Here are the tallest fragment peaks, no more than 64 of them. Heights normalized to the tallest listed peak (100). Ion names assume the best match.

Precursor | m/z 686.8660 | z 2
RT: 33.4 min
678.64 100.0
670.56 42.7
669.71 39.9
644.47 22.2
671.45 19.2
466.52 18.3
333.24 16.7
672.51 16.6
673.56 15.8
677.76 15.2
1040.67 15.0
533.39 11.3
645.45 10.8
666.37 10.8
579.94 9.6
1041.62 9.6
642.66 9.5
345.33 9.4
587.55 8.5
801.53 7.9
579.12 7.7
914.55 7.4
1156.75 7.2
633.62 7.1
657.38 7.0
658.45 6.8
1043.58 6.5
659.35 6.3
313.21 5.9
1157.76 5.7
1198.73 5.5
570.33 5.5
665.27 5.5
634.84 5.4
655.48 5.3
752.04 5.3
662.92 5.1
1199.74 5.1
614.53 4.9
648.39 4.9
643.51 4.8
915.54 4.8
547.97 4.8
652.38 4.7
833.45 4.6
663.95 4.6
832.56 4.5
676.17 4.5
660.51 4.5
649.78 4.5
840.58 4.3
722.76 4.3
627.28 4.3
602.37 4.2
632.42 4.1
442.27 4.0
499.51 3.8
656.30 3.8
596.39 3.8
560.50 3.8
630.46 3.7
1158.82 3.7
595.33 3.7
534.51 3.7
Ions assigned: 333.24 -> y3, 533.39 -> y5, 345.33 -> y6^2+, 466.52 -> y8^2+, 587.55 -> y10^2+, 313.21 -> b3, 442.27 -> b4, 840.58 -> b7, 1040.67 -> b9, 1198.73 -> b11, 801.53 -> y7-NH3, 914.55 -> y8-NH3, 1043.58 -> y9-NH3, 1156.75 -> y10-NH3, 642.66 -> y11-H2O^2+, 666.37 -> b6-H2O, 677.76 -> prec-H2O^2+, 534.51 -> y5 isotope, 915.54 -> y8-NH3 isotope, 1041.62 -> b9 isotope, 1157.76 -> y10-NH3 isotope, 1199.74 -> b11 isotope
Peptide: AQLEIERAESAR (prob. 99%)
Mods: none
Formula: C56H97N19O21
Calculated monoisotopic mass: 1371.7106 Da
Precursor mass error: +5.0 ppm
Share of listed intensity explained: 31%
Bonds covered: 7 of 11
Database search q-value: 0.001
Species: Acidithiobacillus caldus
Order taken from the database: A1-Q2, I5-E6, A8-E9, S10-A11

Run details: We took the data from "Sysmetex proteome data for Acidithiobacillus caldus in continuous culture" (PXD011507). Derived from Acidithiobacillus caldus. Recorded for this sample: strain: DSM 8584; genome: GCF_000175575.2; setting: axenic continuous culture, 38 °C; medium: Mackintosh basal salt medium with 5 mM potassium tetrathionate, pH 2.0. Digestion: trypsin. Tandem mass spectra were obtained on LTQ Orbitrap Elite by means of CID fragmentation. The fragment scans are low resolution (about ±0.5 m/z).